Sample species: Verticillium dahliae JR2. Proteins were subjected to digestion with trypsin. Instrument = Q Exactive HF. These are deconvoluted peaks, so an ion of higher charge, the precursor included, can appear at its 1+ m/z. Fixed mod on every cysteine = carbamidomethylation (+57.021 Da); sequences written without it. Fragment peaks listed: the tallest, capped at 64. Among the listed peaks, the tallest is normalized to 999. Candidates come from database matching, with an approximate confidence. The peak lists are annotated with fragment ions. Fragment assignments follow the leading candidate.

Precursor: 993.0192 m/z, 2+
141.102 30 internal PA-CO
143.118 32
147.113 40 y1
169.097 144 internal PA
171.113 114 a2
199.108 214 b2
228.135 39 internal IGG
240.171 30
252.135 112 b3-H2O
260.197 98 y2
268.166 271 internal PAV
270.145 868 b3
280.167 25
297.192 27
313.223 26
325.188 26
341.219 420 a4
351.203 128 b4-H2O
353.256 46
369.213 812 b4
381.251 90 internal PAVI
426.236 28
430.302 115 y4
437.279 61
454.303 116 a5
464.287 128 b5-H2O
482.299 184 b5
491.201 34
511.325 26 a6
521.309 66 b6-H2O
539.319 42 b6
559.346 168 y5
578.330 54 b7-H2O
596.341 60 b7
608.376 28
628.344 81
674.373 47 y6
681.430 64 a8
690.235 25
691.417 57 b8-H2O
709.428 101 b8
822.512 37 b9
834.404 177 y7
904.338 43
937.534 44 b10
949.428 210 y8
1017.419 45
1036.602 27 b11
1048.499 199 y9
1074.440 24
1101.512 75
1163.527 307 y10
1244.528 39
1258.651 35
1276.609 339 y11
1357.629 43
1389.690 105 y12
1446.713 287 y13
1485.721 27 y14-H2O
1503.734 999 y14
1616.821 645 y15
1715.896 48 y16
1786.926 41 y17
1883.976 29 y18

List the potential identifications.
1. TPAVIGGLLDVDCDEGIIK - very high

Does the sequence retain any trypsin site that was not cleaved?
Zero.